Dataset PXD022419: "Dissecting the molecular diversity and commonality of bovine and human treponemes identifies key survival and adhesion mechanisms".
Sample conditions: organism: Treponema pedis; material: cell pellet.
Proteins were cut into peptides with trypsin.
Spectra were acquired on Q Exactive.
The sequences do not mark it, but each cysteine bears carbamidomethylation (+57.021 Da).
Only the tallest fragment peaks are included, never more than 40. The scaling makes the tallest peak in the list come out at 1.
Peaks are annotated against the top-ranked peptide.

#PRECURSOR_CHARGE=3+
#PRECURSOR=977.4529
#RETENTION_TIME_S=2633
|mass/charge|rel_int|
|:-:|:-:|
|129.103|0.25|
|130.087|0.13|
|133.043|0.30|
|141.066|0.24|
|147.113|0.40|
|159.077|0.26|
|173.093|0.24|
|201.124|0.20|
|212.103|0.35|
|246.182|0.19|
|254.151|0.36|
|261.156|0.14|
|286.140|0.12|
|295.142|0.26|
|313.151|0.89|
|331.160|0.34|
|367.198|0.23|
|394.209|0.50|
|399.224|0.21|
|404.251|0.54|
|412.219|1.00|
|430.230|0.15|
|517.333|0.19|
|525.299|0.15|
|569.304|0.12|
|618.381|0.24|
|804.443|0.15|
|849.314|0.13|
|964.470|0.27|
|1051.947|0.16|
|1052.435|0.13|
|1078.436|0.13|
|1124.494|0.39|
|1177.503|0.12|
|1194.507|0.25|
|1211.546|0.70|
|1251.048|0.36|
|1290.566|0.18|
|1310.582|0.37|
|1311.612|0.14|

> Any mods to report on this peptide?
None to report.

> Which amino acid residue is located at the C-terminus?
It is lysine (K).

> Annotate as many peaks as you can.
y1	147.113
y2	246.182
y4	404.251
y5	517.333
y6	618.381
y8	804.443
y9	964.470
y10	1124.494
y11	1211.546
y12	1310.582
y18^2+	1051.947
y21^2+	1194.507
y22^2+	1251.048
b2	159.077
b4	331.160
b5	430.230
y1-H2O	129.103
y1-NH3	130.087
y8-NH3^2+	394.209
b2-H2O	141.066
b3-H2O	212.103
b4-H2O	313.151
b5-H2O	412.219
b6-H2O	525.299
internal TA	173.093
internal TV	201.124
internal GLD	286.140
internal IGLD	399.224
immonium C(cam)	133.043

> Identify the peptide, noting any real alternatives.
GTATVIGLDCCKDTQVSCCGETLSAVK - very high, 99%